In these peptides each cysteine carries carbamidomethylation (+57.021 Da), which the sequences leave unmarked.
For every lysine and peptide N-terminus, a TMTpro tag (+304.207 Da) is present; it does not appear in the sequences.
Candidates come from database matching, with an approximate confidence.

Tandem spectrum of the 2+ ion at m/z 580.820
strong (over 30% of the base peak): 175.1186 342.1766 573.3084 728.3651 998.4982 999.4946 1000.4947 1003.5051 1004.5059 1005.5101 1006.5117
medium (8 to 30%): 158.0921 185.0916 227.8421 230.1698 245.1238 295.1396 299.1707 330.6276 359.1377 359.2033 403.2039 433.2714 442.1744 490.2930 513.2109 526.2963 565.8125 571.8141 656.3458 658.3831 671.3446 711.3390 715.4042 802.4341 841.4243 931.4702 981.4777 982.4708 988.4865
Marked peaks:
175.12 → y1
359.20 → y3
671.34 → y7
728.37 → y8
433.27 → b1
490.29 → b2
658.38 → b4
715.40 → b5
802.43 → b6
158.09 → y1-NH3
245.12 → y2-NH3
342.18 → y3-NH3
711.34 → y8-NH3
571.81 → precursor-H2O(2+)
Candidate peptides:
* QGPAGSPSR: secure, 99%
Formula: C42[13C]7H82N14[15N]2O16 | Matched intensity: 28% | Backbone bonds with an ion: 6 of 8 | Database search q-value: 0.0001 | From protein: Telomere length regulation protein TEL2 homolog (TELO2, Q9Y4R8) | Residues: 683-691 | Species: Homo sapiens | Measured neutral mass: 1159.625 Da | Residues the ladder does not order: P3-A4, P7-S8

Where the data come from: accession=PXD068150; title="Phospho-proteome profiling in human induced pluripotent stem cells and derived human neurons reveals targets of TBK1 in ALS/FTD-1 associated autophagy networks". The biological material was derived from Homo sapiens. The study identifies TBK1 phosphorylation targets linked to ALS/FTD by comparing isogenic induced pluripotent stem cell lines with different TBK1 genotypes, both as proliferating stem cells and as induced excitatory neurons. Samples were multiplexed with TMTpro 18-plex labels and analysed by phosphoproteomics normalised to protein abundance. The proteins had been digested by trypsin. The technique used to fragment the peptides was HCD.